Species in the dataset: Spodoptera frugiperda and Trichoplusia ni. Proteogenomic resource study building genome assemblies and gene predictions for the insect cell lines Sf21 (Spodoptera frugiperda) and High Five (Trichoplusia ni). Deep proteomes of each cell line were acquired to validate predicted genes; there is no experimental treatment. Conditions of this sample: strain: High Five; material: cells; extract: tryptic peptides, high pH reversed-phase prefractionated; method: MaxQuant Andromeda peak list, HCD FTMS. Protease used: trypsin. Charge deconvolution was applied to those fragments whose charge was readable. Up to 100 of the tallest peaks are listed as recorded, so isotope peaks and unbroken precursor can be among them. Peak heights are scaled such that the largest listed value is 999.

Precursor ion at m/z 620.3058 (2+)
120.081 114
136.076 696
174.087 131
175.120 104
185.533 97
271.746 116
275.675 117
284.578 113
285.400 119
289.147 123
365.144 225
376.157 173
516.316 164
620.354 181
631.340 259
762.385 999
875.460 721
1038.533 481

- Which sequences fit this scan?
  NSYLMDLIDR
Conf.: secure

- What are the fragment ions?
  175.120 y1, 516.316 y4, 631.340 y5, 762.385 y6, 875.460 y7, 1038.533 y8, 365.144 b3, 174.087 a2, 136.076 Imm-Y